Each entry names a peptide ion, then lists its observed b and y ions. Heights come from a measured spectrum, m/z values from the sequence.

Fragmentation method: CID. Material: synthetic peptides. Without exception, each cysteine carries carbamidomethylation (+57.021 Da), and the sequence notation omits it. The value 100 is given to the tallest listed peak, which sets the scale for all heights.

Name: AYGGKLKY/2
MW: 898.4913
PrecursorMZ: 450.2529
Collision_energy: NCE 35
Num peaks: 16
182.081 21 y1
235.108 20 b2
292.129 3 b3
310.176 4 y2
333.203 23 y6^2
349.151 1 b4
359.716 5 b7^2
414.734 37 y7^2
423.260 4 y3
477.246 3 b5
551.355 1 y4
590.330 9 b6
608.377 6 y5
665.398 100 y6
718.425 26 b7
828.461 2 y7

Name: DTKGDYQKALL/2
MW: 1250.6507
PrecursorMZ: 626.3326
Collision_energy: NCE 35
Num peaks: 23
217.082 1 b2
245.186 6 y2
316.223 1 y3
345.177 2 b3
402.198 5 b4
444.318 10 y4
454.248 1 y8^2
468.725 4 b8^2
504.243 23 b9^2
517.225 15 b5
518.295 34 y9^2
560.785 100 b10^2
568.819 62 y10^2
572.377 5 y5
680.289 6 b6
735.440 11 y6
808.347 16 b7
850.467 4 y7
907.488 25 y8
936.442 14 b8
1007.479 11 b9
1035.583 2 y9
1120.563 2 b10

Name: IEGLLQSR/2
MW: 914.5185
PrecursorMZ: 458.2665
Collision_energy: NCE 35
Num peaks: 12
243.134 36 b2
262.151 8 y2
300.155 7 b3
390.210 16 y3
401.725 1 y7^2
413.239 15 b4
503.294 37 y4
526.324 7 b5
616.378 3 y5
654.382 4 b6
673.399 100 y6
802.442 9 y7

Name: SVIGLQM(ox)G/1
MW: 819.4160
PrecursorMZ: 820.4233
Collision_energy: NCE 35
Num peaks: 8
351.133 21 y3
357.213 3 b4
464.217 5 y4
470.297 9 b5
521.239 35 y5
598.356 22 b6
634.323 100 y6
745.391 41 b7

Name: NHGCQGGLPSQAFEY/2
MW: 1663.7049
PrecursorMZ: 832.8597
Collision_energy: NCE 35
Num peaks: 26
252.109 1 b2
311.124 3 y2
458.192 7 y3
469.161 2 b4
529.229 4 y4
568.749 2 b11^2
597.220 7 b5
604.267 13 b12^2
654.241 4 b6
657.288 5 y5
677.802 32 b13^2
711.263 7 b7
742.323 100 b14^2
744.320 3 y6
824.347 43 b8
841.373 62 y7
921.400 4 b9
954.457 6 y8
1008.432 7 b10
1011.478 3 y9
1068.500 6 y10
1136.490 21 b11
1196.558 2 y11
1207.527 29 b12
1354.596 21 b13
1356.589 1 y12

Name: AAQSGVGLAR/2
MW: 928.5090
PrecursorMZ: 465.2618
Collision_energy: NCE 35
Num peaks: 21
143.081 4 b2
175.119 18 y1
246.156 25 y2
258.169 4 y5^2
271.140 16 b3
286.679 4 y6^2
330.195 2 y7^2
358.172 29 b4
359.240 16 y3
394.225 100 y8^2
415.194 18 b5
416.262 98 y4
429.743 14 y9^2
514.262 39 b6
515.330 45 y5
571.283 7 b7
572.352 48 y6
659.383 71 y7
684.367 11 b8
755.405 9 b9
787.442 7 y8

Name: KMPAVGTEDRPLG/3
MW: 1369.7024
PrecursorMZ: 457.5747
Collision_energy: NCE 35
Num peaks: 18
260.143 15 b2
286.176 15 y3
343.677 35 y6^2
394.201 19 y7^2
407.710 50 b8^2
422.712 35 y8^2
428.233 23 b4
442.277 19 y4
465.223 4 b9^2
527.301 50 b5
543.274 31 b10^2
556.291 12 y11^2
557.304 100 y5
584.323 15 b6
591.800 8 b11^2
648.342 54 b12^2
685.370 8 b7
686.347 31 y6

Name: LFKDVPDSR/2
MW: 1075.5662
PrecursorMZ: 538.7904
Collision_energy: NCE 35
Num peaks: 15
175.119 2 y1
261.160 6 b2
262.151 100 y2
377.178 1 y3
389.255 4 b3
408.714 70 y7^2
474.231 42 y4
482.248 18 y8^2
504.282 17 b4
573.299 30 y5
603.350 37 b5
688.326 65 y6
700.403 1 b6
815.430 76 b7
816.421 64 y7

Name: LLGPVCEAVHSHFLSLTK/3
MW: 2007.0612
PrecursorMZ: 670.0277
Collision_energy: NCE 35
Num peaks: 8
227.175 2 b2
620.346 1 y11^2
684.867 1 y12^2
764.882 6 y13^2
814.417 2 y14^2
862.943 14 y15^2
891.454 100 y16^2
947.996 5 y17^2

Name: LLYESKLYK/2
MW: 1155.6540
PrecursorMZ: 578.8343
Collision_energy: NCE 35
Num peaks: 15
227.175 15 b2
310.176 5 y2
390.239 4 b3
423.260 5 y3
465.750 74 y7^2
519.281 3 b4
522.292 36 y8^2
551.355 3 y4
638.387 23 y5
734.408 2 b6
767.430 26 y6
847.492 6 b7
930.493 100 y7
1010.556 10 b8
1043.577 4 y8

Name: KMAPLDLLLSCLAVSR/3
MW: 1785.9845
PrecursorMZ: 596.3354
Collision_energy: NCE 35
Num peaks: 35
175.119 2 y1
262.151 31 y2
331.180 6 b3
353.189 2 y6^2
361.219 59 y3
385.217 3 b7^2
396.705 9 y7^2
428.233 3 b4
432.257 36 y4
441.760 15 b8^2
453.247 11 y8^2
498.302 29 b9^2
509.789 4 y9^2
541.818 24 b10^2
545.341 16 y5
566.331 2 y10^2
621.833 13 b11^2
623.845 3 y11^2
656.344 6 b6
678.375 58 b12^2
680.387 3 y12^2
705.371 35 y6
713.893 100 b13^2
728.913 6 y13^2
763.428 94 b14^2
764.432 12 y14^2
769.428 15 b7
792.403 44 y7
806.944 34 b15^2
829.952 2 y15^2
882.512 15 b8
905.487 12 y8
995.596 5 b9
1018.571 1 y9
1082.628 1 b10

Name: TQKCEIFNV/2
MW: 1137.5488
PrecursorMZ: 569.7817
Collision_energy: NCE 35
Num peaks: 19
230.114 24 b2
232.129 27 y2
324.145 2 b5^2
358.208 6 b3
379.198 37 y3
380.687 15 b6^2
454.221 12 b7^2
455.229 4 y7^2
492.282 13 y4
511.242 100 b8^2
518.239 6 b4
519.258 8 y8^2
621.324 2 y5
647.282 14 b5
760.366 75 b6
781.355 10 y6
907.434 55 b7
909.450 59 y7
1021.477 4 b8